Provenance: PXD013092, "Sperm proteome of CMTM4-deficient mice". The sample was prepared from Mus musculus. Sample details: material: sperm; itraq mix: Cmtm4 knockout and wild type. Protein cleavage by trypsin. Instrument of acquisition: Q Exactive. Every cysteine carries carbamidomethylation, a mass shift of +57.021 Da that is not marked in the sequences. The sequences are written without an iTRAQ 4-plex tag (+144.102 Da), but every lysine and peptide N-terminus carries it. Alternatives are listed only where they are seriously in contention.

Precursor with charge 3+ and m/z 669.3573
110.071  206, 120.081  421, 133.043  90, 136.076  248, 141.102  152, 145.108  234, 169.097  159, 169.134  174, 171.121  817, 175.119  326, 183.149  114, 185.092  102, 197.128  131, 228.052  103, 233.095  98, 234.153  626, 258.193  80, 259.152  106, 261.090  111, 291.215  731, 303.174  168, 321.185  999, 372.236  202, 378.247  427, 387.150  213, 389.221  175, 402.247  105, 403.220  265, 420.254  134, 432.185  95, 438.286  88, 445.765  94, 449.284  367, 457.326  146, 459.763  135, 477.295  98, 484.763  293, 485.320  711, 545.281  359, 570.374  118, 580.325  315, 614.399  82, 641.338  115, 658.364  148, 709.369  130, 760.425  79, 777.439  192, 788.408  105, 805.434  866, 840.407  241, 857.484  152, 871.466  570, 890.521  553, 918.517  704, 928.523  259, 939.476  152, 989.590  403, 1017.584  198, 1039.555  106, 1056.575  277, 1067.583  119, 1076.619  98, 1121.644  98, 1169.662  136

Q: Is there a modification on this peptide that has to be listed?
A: No.

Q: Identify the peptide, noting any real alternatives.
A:
1. NLLPSSDPVVMEMASK, 0.99

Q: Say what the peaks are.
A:
m/z 291.215: y1
m/z 378.247: y2
m/z 449.284: y3
m/z 580.325: y4
m/z 709.369: y5
m/z 840.407: y6
m/z 939.476: y7
m/z 259.152: b1
m/z 372.236: b2
m/z 485.320: b3
m/z 871.466: b7
m/z 1067.583: b9
m/z 457.326: a3
m/z 387.150: internal PSSD
m/z 145.108: whole tag